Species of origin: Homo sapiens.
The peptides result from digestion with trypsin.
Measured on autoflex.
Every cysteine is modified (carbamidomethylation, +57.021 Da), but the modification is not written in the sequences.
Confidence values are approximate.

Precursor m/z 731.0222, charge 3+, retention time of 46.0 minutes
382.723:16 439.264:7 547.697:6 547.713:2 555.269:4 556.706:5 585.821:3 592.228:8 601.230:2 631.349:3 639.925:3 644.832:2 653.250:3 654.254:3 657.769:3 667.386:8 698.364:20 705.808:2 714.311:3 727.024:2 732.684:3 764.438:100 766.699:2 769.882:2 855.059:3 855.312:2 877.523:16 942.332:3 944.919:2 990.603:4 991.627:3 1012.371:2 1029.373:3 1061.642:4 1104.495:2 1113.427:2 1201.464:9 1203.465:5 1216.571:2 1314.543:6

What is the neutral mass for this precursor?
2190.045 Da; that is (m/z − 1.00728) times 3.

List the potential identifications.
KDS[+79.9663]LESDSSTAIIPHELIR (prob. 95%)

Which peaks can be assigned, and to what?
667.386 y5+
764.438 y6+ +P
382.723 y6++
877.523 y7+ +I
439.264 y7++
990.603 y8+ +I
1061.642 y9+ +A
653.250 b5+
855.312 b7+ +SD
942.332 b8+ +S
1029.373 b9+ +S
1201.464 b11+ +TA
601.230 b11++
1314.543 b12+ +I
657.769 b12++
714.311 b13++ +I
555.269 b5-H3PO4+
556.706 b10-H2O++
592.228 b11-H2O++
1216.571 b12-H3PO4+
705.808 b13-NH3++
698.364 precursor-H3PO4+++

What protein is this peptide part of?
Suppressor of fused homolog (SUFU, Q9UMX1), residues 344 to 362.

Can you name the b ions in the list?
b5, b7, b8, b9, b11, b12 and b13.